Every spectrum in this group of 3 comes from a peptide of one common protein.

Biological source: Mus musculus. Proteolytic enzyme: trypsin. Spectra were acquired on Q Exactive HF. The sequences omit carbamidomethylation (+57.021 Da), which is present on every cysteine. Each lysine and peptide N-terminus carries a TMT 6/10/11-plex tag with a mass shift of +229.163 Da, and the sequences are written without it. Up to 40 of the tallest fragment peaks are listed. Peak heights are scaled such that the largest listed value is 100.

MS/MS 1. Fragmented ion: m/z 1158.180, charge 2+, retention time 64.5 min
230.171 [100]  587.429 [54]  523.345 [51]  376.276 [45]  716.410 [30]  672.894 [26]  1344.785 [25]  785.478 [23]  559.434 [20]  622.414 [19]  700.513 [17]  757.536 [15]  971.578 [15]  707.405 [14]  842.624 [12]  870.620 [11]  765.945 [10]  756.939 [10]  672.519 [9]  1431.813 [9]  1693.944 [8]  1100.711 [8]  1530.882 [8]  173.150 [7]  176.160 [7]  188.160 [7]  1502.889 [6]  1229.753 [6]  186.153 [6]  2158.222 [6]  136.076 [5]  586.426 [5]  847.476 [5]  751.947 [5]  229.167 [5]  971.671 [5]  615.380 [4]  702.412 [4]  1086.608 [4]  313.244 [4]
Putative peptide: KLGLTEEDSVYVFK - near certain, 99%
Peak assignments: 136.076 Y immonium | 230.171 tag ion | 376.276 y1+ | 523.345 y2+ | 559.434 a1+ | 587.429 b1+ | 615.380 b7++ | 622.414 y3+ | 672.519 a2+ | 672.894 b8++ | 700.513 b2+ | 707.405 b9-H2O++ | 716.410 b9++ | 756.939 b10-H2O++ | 757.536 b3+ | 765.945 b10++ | 785.478 y4+ | 842.624 a4+ | 847.476 b11++ | 870.620 b4+ | 971.578 y6+ | 971.671 b5+ | 1086.608 y7+ | 1100.711 b6+ | 1229.753 b7+ | 1344.785 b8+ | 1431.813 b9+ | 1502.889 a10+ | 1530.882 b10+ | 1693.944 b11+

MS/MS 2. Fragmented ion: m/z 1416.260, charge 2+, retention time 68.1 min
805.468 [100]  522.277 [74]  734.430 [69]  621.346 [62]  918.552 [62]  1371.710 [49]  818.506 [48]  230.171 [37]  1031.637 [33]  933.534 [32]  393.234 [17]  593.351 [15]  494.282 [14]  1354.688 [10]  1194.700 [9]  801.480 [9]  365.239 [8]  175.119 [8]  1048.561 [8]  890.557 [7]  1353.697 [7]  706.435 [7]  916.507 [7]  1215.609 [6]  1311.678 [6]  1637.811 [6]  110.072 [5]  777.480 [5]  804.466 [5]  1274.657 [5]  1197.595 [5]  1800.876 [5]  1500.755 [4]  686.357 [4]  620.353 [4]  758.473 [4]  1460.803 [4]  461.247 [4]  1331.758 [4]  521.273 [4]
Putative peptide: YEVLALLYHEPPEDDKASQR - near certain, 99%
Peak assignments: 110.072 H immonium | 175.119 y1+ | 230.171 tag ion | 365.239 a1+ | 393.234 b1+ | 461.247 y4+ | 494.282 a2+ | 522.277 b2+ | 593.351 a3+ | 621.346 b3+ | 686.357 y10++ | 706.435 a4+ | 734.430 b4+ | 801.480 y5-NH3+ | 805.468 b5+ | 818.506 y5+ | 890.557 a6+ | 916.507 y6-NH3+ | 918.552 b6+ | 933.534 y6+ | 1031.637 b7+ | 1048.561 y7+ | 1194.700 b8+ | 1274.657 y9+ | 1331.758 b9+ | 1353.697 y10-H2O+ | 1354.688 y10-NH3+ | 1371.710 y10+ | 1460.803 b10+ | 1500.755 y11+ | 1637.811 y12+ | 1800.876 y13+

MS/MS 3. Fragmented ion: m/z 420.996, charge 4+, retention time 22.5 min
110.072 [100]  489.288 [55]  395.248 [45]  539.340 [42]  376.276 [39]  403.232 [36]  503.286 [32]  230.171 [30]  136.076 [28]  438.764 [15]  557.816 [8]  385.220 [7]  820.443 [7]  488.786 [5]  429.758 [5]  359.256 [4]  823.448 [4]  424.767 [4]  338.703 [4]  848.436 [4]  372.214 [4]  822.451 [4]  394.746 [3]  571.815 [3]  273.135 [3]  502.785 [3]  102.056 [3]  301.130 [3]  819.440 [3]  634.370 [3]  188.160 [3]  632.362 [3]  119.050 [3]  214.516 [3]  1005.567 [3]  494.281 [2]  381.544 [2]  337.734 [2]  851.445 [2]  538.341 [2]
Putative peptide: SKDSEHYK - near certain, 99%
Peak assignments: 102.056 E immonium | 110.072 H immonium | 136.076 Y immonium | 230.171 tag ion | 273.135 int. HY-CO | 301.130 int. HY | 337.734 b2++ | 338.703 y3++ | 376.276 y1+ | 381.544 b6+++ | 395.248 b3++ | 429.758 b4-H2O++ | 438.764 b4++ | 494.281 b5-H2O++ | 503.286 b5++ | 539.340 y2+ | 571.815 b6++ | 1005.567 b5+

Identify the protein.
Calsequestrin-1 (Casq1, O09165).

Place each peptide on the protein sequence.
YEVLALLYHEPPEDDKASQR (64-83), KLGLTEEDSVYVFK (120-133), SKDSEHYK (188-195).

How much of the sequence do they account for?
42 of the 405 residues, or 10%.